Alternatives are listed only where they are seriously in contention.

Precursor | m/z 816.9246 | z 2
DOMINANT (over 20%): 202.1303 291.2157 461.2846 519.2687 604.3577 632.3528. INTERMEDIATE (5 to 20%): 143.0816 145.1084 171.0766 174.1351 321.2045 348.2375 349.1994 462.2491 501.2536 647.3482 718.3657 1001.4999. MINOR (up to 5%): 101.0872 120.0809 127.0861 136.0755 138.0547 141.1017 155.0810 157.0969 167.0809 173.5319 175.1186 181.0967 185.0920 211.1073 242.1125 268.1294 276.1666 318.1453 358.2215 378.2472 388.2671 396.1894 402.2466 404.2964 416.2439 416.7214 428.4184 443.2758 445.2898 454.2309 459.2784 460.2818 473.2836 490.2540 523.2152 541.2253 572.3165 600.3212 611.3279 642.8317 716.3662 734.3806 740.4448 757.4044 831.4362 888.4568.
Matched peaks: 291.22 is y1, 348.24 is y2, 461.28 is y3, 647.35 is y5, 734.38 is y6, 831.44 is y7, 888.46 is y8, 1001.50 is y9, 501.25 is y9^2+, 642.83 is y12^2+, 716.37 is y13^2+, 202.13 is b1, 349.20 is b2, 462.25 is b3, 519.27 is b4, 632.35 is b5, 443.28 is y3-H2O, 572.32 is y4-H2O, 174.14 is a1, 321.20 is a2, 604.36 is a5, 127.09 is int(GP-CO), 143.08 is int(P[Oxidation]G-CO), 155.08 is int(GP), 157.10 is int(PS-CO), 167.08 is int(PS-H2O), 171.08 is int(P[Oxidation]G), 185.09 is int(PS), 242.11 is int(GPS), 268.13 is int(P[Oxidation]GP), 318.15 is int(FP[Oxidation]G), 454.23 is int(P[Oxidation]GLP[Oxidation]G), 541.23 is int(P[Oxidation]GPSGE), 120.08 is imm. F, 145.11 is whole tag
First choice: [iTRAQ4plex]-GFP[Oxidation]GLP[Oxidation]GPSGEP[Oxidation]GK[iTRAQ4plex]
Probability correct: 75%
Measured neutral mass: 1631.835 Da

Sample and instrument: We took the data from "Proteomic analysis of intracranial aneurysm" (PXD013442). The sample was obtained from Homo sapiens. Sample details: material: brain vessel tissue; groups in itraq mix: control and three intracranial aneurysm subgroups (pooled). Proteolysis: trypsin. Spectra were acquired by HCD fragmentation; the instrument was LTQ Orbitrap.